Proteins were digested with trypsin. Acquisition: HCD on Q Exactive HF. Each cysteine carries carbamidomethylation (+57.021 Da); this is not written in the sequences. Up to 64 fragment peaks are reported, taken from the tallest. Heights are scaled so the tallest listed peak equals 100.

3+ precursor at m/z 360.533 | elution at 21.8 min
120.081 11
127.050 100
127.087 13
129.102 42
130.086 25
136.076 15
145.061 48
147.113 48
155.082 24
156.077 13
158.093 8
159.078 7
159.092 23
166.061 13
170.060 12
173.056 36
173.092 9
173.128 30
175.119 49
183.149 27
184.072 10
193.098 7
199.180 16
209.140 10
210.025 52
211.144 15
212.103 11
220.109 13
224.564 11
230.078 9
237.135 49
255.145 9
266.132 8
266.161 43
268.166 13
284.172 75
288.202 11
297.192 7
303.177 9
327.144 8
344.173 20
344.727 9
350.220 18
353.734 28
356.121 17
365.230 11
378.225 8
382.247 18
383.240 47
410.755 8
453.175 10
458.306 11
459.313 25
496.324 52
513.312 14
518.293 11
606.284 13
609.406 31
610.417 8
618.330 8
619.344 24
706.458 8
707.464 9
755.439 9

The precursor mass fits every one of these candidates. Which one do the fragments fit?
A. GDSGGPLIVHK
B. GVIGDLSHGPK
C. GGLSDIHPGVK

A, which is GDSGGPLIVHK. b and y ions matched: 10 for A, 1 for B and 1 for C.

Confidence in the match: 99%
Fragment matches:
- 129.10: y1-H2O
- 130.09: y1-NH3
- 145.06: a2
- 147.11: y1
- 173.06: b2
- 212.10: GGP internal
- 266.16: y2-H2O
- 268.17: GPL internal
- 284.17: y2
- 350.22: IVH internal
- 353.73: y6(2+)
- 356.12: b5-H2O
- 365.23: y3-H2O
- 382.25: y7(2+)
- 383.24: y3
- 410.76: y8(2+)
- 453.18: b6-H2O
- 496.32: y4
- 609.41: y5
- 706.46: y6